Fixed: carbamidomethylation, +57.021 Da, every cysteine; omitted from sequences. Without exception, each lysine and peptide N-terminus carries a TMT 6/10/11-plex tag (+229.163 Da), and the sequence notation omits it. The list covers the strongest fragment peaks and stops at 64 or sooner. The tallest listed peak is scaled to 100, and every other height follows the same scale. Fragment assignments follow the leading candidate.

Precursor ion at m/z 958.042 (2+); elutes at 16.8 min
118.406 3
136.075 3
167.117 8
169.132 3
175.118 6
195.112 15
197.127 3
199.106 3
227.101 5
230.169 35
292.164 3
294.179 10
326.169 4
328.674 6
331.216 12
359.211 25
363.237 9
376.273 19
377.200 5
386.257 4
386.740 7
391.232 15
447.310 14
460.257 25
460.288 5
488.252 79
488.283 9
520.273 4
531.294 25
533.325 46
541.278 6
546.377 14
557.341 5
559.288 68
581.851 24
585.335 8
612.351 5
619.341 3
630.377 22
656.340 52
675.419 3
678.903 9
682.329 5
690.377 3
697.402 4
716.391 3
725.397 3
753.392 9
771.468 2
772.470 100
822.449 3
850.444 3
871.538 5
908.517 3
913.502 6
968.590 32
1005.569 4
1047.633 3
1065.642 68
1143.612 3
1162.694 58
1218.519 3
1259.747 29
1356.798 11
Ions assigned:
376.27	y1
447.31	y2
546.38	y3
675.42	y4
772.47	y5
871.54	y6
968.59	y7
1065.64	y8
533.33	y8++
1162.69	y9
581.85	y9++
1259.75	y10
630.38	y10++
1356.80	y11
678.90	y11++
359.21	b1
488.25	b2
559.29	b3
656.34	b4
753.39	b5
850.44	b6
1143.61	b9
1047.63	y8-H2O
541.28	b3-H2O
331.22	a1
460.26	a2
531.29	a3
725.40	a5
822.45	a6
167.12	PP-CO internal
169.13	PV-CO internal
195.11	PP internal
197.13	PV internal
199.11	PE-CO internal
227.10	PE internal
292.16	PPP internal
294.18	PPV internal
326.17	VPE internal
391.23	PPPV internal
488.28	PPPPV internal
520.27	PPVPE internal
585.34	PPPPPV internal
619.34	PPVPEV internal
230.17	cleaved tag
Match: EEAPPPPPVPEVAK (prob. 0.99)
Calculated monoisotopic mass: 1914.0868 Da
Intensity explained: 91%

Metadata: Proteins were proteolysed with trypsin. Ions fragmented via HCD.